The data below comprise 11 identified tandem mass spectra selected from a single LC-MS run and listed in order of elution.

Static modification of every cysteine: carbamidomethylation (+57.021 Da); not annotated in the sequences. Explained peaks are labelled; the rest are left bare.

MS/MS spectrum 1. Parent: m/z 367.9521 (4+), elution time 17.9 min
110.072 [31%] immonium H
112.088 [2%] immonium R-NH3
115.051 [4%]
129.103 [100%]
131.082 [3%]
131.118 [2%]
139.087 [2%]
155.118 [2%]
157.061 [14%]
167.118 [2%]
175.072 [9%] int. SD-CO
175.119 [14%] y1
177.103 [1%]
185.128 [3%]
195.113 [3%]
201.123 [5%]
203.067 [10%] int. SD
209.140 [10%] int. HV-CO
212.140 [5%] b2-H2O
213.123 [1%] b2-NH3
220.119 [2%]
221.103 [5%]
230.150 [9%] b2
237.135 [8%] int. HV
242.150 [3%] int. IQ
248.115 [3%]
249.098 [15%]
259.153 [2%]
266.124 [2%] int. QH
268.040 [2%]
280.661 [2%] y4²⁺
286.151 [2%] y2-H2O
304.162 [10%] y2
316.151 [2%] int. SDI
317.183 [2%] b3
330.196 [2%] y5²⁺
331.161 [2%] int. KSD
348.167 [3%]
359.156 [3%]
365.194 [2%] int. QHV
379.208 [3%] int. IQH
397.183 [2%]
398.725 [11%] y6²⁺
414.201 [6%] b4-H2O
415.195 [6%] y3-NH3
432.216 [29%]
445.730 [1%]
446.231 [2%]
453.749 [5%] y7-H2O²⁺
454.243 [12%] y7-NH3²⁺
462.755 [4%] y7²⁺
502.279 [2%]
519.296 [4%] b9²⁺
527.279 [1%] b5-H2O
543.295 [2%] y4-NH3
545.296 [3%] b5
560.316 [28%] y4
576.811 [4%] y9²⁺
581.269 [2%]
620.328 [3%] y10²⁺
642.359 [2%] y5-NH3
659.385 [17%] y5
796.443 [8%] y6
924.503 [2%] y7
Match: TKSDIQHVKQER (near certain)

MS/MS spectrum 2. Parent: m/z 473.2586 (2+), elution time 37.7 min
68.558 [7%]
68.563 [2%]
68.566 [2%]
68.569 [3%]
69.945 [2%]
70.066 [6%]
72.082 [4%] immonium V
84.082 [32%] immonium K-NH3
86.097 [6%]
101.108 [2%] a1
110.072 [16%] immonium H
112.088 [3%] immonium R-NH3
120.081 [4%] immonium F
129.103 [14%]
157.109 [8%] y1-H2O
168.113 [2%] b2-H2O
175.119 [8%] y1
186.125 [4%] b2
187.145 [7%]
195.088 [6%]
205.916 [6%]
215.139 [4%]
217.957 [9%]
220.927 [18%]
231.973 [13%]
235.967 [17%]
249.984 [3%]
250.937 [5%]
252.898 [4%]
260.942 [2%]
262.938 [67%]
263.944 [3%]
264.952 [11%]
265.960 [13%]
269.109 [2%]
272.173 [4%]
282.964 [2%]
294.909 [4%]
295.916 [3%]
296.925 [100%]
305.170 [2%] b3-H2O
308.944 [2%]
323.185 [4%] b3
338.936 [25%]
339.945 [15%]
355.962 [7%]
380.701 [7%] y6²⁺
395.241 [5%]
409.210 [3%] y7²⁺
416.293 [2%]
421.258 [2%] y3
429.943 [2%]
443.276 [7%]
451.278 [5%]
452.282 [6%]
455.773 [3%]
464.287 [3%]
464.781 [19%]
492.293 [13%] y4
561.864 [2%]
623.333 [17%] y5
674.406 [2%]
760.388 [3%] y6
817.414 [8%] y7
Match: KGHMAVFR (near certain)

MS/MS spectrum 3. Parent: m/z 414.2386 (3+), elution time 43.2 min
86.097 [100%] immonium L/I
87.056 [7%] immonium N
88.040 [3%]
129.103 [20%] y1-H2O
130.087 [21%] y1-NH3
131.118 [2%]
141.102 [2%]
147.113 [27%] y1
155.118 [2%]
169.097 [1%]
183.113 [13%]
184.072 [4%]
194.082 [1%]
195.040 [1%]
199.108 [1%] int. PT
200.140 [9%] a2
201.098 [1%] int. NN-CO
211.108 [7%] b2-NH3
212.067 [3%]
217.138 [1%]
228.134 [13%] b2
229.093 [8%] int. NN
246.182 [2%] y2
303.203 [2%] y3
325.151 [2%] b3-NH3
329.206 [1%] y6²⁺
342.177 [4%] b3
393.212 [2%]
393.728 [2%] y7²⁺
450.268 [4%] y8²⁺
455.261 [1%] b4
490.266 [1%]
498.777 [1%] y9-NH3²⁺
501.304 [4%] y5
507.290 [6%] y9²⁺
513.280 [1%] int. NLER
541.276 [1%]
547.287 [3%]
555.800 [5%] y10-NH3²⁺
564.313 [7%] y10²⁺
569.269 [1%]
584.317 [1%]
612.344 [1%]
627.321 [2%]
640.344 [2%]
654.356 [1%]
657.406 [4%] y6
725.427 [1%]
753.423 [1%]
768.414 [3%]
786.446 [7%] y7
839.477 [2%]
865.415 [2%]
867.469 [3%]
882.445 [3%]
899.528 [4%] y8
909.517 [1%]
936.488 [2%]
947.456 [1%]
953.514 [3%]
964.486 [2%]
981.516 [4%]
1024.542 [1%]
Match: LNNLERPTGVK (near certain)

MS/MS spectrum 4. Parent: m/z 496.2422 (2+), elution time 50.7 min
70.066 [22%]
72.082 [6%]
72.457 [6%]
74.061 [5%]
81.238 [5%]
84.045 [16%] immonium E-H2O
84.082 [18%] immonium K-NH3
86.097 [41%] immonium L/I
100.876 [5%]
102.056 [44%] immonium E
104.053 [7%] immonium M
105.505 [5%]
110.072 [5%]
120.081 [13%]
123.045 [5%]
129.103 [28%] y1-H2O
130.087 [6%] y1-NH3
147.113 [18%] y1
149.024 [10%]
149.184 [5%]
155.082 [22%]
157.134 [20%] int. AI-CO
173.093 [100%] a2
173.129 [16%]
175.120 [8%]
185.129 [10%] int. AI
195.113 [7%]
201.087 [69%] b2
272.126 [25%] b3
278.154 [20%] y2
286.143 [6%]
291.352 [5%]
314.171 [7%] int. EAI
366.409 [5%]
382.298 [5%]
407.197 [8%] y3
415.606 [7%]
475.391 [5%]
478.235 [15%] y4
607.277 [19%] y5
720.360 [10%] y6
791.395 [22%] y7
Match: AEAIEAEMK (near certain)

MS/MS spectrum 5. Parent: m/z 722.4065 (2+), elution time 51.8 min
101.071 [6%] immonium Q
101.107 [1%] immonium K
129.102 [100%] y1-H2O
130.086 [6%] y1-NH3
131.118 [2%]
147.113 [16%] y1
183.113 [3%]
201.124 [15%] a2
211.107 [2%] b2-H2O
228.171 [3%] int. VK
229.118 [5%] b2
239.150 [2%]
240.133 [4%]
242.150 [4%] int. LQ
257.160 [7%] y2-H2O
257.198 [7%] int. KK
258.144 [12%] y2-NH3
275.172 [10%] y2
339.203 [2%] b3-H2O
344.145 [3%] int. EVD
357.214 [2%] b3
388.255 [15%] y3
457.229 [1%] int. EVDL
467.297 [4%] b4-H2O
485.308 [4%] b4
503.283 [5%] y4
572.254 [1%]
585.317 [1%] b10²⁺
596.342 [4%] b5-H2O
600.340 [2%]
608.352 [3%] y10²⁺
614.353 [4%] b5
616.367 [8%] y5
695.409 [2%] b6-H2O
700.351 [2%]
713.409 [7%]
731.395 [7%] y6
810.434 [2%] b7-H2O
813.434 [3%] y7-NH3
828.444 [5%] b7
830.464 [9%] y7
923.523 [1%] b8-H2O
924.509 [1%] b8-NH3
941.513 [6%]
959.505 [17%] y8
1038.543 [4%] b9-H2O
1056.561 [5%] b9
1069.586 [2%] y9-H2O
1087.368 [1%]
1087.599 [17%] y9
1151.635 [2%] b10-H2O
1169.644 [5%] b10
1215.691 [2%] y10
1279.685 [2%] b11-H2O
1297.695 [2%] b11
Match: EVKKEVDLDLQK (near certain)

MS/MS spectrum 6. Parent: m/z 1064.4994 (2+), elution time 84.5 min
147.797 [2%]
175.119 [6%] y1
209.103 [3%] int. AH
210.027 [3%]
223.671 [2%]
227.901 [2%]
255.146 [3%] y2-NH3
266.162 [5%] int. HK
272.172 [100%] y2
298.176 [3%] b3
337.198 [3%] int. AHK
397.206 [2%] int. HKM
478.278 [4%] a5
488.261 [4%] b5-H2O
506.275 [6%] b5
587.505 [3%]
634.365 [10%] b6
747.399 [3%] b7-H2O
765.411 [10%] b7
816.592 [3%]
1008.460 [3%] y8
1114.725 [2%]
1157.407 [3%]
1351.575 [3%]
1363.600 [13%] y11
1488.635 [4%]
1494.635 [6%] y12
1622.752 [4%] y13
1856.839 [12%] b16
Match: SPLAHKMPEEYGNTWDPR (very likely)

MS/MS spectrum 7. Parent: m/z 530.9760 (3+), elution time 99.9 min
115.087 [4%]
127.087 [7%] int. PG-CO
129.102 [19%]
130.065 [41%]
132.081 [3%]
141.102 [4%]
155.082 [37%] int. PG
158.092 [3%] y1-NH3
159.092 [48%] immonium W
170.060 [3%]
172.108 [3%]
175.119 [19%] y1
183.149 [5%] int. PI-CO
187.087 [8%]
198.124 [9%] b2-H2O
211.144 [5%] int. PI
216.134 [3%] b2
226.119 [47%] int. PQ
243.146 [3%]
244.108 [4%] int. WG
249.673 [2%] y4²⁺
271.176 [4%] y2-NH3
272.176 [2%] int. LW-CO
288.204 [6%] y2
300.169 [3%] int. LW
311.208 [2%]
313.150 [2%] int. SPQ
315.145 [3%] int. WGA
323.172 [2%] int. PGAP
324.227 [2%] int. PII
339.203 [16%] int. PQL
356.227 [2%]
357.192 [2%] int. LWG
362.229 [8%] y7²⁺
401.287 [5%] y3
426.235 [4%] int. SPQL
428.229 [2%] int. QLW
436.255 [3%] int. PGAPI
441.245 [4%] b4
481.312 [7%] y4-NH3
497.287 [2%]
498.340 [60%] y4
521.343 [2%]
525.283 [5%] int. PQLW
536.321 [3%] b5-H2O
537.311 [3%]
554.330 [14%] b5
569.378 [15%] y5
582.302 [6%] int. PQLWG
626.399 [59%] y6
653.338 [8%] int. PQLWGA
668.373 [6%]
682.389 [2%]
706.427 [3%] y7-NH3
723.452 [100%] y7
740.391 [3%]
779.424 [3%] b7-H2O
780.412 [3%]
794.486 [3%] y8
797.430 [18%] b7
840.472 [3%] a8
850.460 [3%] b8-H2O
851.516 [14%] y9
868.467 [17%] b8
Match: KSPQLWGAPGAPIIR (near certain)

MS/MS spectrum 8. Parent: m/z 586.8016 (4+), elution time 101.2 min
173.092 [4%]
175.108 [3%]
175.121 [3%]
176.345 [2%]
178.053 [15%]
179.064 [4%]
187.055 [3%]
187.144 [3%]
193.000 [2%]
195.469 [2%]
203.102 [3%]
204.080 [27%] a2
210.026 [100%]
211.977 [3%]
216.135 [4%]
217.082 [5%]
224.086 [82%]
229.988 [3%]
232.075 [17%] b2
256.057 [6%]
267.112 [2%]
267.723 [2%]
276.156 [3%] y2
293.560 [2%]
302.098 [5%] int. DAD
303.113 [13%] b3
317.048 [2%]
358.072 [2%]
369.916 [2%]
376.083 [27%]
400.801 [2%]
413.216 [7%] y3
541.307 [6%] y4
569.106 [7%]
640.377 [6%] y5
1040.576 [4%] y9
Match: CAATTDADVSKALTDALVKHEK (very likely)

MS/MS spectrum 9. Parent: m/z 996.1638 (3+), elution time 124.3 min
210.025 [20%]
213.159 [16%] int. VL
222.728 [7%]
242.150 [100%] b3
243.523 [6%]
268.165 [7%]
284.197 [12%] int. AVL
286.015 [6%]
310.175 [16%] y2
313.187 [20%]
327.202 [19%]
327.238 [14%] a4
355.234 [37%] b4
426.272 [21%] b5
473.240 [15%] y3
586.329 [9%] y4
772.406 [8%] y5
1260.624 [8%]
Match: AAVLAFQNGNPPERFDTKEEWLYYK (very likely)

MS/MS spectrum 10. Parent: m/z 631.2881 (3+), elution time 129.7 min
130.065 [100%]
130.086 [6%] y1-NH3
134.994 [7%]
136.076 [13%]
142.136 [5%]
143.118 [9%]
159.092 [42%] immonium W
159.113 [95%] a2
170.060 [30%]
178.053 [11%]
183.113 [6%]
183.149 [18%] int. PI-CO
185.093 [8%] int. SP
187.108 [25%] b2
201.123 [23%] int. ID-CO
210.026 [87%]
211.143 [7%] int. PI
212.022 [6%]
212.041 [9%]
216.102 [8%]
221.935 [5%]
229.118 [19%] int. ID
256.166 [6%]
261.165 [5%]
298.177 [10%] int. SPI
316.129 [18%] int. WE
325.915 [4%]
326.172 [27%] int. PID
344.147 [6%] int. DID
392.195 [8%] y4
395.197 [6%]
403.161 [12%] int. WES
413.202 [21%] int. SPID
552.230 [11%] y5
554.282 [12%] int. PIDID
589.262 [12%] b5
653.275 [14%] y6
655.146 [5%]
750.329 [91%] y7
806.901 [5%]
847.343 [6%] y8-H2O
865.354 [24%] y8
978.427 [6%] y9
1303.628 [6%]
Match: SVWESPIDIDPTCGGMK (near certain)

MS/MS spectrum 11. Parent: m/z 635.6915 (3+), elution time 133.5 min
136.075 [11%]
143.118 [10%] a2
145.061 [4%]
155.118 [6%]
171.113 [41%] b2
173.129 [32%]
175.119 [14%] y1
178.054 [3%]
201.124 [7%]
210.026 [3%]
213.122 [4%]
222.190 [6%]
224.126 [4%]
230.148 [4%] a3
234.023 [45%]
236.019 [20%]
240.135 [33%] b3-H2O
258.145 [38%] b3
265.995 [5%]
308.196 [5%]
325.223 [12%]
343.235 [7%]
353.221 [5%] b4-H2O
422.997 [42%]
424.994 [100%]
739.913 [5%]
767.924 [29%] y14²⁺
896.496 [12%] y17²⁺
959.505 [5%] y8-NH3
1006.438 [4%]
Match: LGSLGTSSLLSTLLCARR (very likely)

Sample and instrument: Species listed for the study: Leishmania tarentolae and Trypanosoma cruzi cruzi. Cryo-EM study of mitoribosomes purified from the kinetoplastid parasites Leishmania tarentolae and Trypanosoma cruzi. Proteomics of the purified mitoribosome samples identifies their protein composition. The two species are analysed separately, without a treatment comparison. Protease for the digest: trypsin. Spectrometer: Q Exactive.